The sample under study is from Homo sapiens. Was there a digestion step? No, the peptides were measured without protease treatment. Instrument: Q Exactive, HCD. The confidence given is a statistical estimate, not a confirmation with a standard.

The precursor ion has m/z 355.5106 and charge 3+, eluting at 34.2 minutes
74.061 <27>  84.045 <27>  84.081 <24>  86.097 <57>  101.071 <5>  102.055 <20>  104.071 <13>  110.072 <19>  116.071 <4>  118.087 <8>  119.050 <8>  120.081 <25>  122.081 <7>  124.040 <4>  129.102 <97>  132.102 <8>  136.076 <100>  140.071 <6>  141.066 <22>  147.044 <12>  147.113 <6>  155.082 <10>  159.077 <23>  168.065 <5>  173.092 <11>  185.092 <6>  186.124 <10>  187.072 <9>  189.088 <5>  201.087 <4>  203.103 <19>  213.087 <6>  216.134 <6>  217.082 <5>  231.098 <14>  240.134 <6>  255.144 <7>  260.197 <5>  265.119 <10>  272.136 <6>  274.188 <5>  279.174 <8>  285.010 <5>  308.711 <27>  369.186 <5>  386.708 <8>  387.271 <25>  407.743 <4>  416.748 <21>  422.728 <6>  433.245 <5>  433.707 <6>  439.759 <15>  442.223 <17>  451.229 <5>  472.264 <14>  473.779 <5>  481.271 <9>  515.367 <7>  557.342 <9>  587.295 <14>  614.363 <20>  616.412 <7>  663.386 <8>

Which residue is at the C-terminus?
Valine [V].

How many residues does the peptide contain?
It contains 9 residues.

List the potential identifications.
YEGKFANHV
Certainty: 99%

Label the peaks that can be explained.
Y immonium 136.076; E-H2O immonium 84.045; F immonium 120.081; K-NH3 immonium 84.081; E immonium 102.055; H immonium 110.072; y8-H2O++ 442.223; y5+ 587.295; a2+ 265.119; y1+ 118.087; y7++ 386.708; y2+ 255.144; y3+ 369.186; y8++ 451.229